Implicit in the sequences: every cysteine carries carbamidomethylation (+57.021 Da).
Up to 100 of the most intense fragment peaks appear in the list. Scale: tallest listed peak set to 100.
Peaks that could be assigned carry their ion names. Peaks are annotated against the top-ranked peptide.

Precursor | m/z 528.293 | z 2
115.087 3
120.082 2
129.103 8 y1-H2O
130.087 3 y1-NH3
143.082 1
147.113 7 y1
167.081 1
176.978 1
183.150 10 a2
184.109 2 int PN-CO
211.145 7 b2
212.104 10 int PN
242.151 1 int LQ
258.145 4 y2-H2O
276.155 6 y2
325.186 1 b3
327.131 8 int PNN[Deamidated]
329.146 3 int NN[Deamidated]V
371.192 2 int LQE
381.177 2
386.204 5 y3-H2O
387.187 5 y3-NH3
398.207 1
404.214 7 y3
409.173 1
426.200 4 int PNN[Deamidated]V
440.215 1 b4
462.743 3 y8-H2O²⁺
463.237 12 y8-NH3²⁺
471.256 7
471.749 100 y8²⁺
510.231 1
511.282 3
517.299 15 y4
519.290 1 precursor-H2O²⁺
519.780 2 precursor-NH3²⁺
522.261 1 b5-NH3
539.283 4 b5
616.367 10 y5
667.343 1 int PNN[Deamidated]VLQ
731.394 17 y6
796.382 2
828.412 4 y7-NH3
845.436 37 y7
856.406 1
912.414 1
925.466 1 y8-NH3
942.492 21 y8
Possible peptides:
#1 LPNN[Deamidated]VLQEK	firm
Theoretical neutral mass: 1054.5659 Da
Share of listed intensity explained: 92%
Bond coverage: 8 of 8
From protein: Afamin (AFM, P43652)

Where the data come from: Sample from Homo sapiens. Proteins were cut into peptides with trypsin. The technique used to fragment the peptides was HCD.